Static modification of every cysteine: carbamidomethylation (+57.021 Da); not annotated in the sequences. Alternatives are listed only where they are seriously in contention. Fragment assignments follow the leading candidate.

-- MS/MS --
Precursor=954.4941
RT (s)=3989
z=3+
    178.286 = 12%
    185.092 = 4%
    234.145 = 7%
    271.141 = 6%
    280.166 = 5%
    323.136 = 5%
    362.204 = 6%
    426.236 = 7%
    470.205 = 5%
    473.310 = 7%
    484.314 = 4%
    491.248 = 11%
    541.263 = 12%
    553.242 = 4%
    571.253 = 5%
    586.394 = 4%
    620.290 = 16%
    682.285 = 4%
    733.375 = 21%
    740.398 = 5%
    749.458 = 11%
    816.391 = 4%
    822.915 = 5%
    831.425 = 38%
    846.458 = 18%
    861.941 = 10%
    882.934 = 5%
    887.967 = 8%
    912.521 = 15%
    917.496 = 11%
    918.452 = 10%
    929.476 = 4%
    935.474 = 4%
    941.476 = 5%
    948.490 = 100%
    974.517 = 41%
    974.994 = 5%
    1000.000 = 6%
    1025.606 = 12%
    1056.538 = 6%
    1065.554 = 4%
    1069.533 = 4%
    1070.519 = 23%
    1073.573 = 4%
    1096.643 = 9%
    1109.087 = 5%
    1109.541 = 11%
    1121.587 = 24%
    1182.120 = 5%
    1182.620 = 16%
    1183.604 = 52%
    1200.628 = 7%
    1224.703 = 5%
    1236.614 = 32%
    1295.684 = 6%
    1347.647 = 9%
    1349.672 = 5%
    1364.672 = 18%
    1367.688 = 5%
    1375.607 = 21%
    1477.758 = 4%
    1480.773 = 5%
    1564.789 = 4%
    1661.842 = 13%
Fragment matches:
234.145 → y2 +SK
362.204 → y3 +Q
491.248 → y4 +E
620.290 → y5 +E
733.375 → y6 +L
846.458 → y7 +L
917.496 → y8 +A
974.517 → y9 +G
1121.587 → y10 +F
1236.614 → y11 +D
1364.672 → y12 +Q
1477.758 → y13 +L
1564.789 → y14 +S
1661.842 → y15 +P
831.425 → y15^2
887.967 → y16^2 +L
1200.628 → b10
1347.647 → y12-NH3
822.915 → y15-NH3^2
323.136 → b3-NH3
470.205 → b4-NH3
571.253 → b5-NH3
941.476 → b8-NH3
1069.533 → b9-H2O
1070.519 → b9-NH3
1182.620 → b10-H2O
1183.604 → b10-NH3
1367.688 → b12-NH3
1480.773 → b13-NH3
740.398 → b13-H2O^2
861.941 → b15-H2O^2
935.474 → b16-H2O^2
1000.000 → b18-NH3^2
1056.538 → b19-NH3^2
1349.672 → b24-NH3^2
948.490 → parent-H2O^3
185.092 → internal PS
426.236 → internal PSLQ
484.314 → internal KLEL
541.263 → internal PSLQD
Top hit: QPNFTEKLELPSLQDFGALLEEQSK (99%)
Modified residues: none; Formula: C128H201N31O43; Theoretical neutral mass: 2860.4495 Da; Precursor mass error: +3.8 ppm; Backbone bonds with an ion: 15 of 24; Taxon: Escherichia coli; Measured neutral mass: 2860.460 Da; Order not fixed by the main ion series: Q1-E9, S24-K25

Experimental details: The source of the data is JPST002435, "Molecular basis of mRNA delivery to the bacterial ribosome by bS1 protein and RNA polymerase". Taxon: Escherichia coli. Sample conditions: fraction: peptide SEC fraction 6. Digest: trypsin. MS2 spectra: HCD, acquired on Orbitrap Fusion Lumos.